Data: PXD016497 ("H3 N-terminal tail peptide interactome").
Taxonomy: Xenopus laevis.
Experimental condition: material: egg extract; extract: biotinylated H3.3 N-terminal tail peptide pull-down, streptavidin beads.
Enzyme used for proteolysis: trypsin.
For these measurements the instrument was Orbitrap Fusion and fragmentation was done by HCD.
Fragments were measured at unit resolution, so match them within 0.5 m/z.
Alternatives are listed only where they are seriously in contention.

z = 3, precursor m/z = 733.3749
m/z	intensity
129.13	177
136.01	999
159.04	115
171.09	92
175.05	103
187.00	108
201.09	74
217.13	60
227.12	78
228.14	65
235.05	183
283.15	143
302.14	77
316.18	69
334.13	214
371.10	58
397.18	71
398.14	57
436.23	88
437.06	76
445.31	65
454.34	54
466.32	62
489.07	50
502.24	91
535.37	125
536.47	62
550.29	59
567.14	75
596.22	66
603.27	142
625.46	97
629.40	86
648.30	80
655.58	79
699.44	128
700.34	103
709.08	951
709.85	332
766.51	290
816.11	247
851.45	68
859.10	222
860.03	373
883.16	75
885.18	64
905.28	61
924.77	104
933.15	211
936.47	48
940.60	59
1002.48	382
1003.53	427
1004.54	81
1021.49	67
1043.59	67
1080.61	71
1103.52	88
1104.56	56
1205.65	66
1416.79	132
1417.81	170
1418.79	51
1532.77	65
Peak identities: 175.05 y1 +R, 436.23 y3 +FN, 535.37 y4 +V, 648.30 y5 +I, 1002.48 y8 +PEK, 502.24 y8++, 1103.52 y9 +T, 603.27 y10++ +T, 1416.79 y12 +PD, 709.08 y12++, 766.51 y13++ +D, 816.11 y14++ +V, 933.15 y16++ +FS, 171.09 b2 +LG, 334.13 b3 +Y, 316.18 b3-H2O, 550.29 b5-H2O, 1532.77 b14-H2O, 1003.53 b18-H2O++, 136.01 immonium Y, 1104.56 y9 isotope
Putative peptide: LGYFSVDPDTTPEKIVFNR [very strong, 99%]
Monoisotopic mass: 2197.1055 Da; Share of listed intensity explained: 54%; Bonds covered: 12 of 18; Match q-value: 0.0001; From protein: Glutamine--tRNA ligase (MGC69128, Q6PF26); Neutral mass: 2197.103 Da; Residues the ladder does not order: L1-G2, F4-S5, P8-D9, P12-K14, F17-N18